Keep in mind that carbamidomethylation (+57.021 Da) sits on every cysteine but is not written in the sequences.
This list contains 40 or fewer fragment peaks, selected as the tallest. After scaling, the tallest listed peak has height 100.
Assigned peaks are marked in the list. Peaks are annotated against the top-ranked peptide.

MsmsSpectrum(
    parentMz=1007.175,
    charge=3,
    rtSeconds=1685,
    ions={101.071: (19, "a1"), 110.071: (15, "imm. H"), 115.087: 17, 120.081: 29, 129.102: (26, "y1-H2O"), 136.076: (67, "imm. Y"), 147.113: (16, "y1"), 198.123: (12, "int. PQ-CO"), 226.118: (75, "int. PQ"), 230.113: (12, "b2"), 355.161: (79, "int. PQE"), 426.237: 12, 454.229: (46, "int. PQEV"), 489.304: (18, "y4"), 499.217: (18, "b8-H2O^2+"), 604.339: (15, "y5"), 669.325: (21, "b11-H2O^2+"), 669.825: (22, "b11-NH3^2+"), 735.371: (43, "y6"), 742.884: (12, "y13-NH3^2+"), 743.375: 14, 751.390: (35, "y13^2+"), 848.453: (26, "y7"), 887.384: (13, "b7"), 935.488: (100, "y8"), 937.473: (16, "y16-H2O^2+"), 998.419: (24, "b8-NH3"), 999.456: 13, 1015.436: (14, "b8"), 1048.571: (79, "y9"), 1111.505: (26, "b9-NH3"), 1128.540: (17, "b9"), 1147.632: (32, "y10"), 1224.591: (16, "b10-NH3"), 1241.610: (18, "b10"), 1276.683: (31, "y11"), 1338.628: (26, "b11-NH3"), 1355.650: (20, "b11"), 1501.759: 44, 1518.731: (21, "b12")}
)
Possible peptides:
1) QTEDLYHQLLNYPQEVISIMDQTIK	very strong, 99%
Chemical formula: C134H211N33O44S; Matched intensity: 89%; Backbone bonds with an ion: 16 of 24; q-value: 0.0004; Observed mass: 3018.503 Da; Residues whose order the peaks leave open: Q1-T2, E3-H7, P13-Q14, Q22-I24

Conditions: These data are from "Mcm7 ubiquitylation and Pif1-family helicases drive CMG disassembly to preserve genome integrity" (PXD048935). Organism: Saccharomyces cerevisiae. Recorded for this sample: strain: W303 background; material: cell extract immunoprecipitate; time: mid S-phase; extract: IgG immunoprecipitation, gel lane cut into 40 slices. The digesting enzyme was trypsin. Mass spectrometer used: Orbitrap Exploris 480.